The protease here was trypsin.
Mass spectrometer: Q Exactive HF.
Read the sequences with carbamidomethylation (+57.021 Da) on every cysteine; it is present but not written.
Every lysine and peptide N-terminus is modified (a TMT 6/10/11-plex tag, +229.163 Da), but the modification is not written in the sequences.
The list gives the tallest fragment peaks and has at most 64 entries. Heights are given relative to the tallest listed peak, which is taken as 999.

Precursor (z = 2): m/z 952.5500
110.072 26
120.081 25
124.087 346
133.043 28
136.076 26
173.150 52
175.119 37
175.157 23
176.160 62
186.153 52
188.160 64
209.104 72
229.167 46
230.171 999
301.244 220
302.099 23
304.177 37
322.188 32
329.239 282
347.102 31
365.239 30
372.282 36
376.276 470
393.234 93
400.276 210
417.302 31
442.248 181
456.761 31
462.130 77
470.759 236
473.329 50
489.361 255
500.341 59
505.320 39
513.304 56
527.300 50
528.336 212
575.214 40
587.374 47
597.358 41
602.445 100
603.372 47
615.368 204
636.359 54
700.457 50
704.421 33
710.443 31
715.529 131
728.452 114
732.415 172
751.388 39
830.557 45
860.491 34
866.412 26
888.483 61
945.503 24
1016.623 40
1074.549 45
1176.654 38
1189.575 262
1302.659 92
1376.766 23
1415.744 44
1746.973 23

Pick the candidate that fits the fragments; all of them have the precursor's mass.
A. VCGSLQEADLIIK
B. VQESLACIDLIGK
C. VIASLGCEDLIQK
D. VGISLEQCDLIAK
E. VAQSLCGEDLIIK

E, VAQSLCGEDLIIK.

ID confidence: 99%
What each peak is: 133.043 is Imm-C(cam), 230.171 is tag ion, 301.244 is a_1, 302.099 is int(GED), 329.239 is b_1, 347.102 is int(CGE), 372.282 is a_2, 376.276 is y_1, 400.276 is b_2, 462.130 is int(CGED), 489.361 is y_2, 500.341 is a_3, 528.336 is b_3, 587.374 is a_4, 597.358 is b_4-H2O, 602.445 is y_3, 615.368 is b_4, 700.457 is a_5, 710.443 is b_5-H2O, 715.529 is y_4, 728.452 is b_5, 830.557 is y_5, 860.491 is a_6, 888.483 is b_6, 945.503 is b_7, 1016.623 is y_7, 1074.549 is b_8, 1176.654 is y_8, 1189.575 is b_9, 1302.659 is b_10, 1376.766 is y_10, 1415.744 is b_11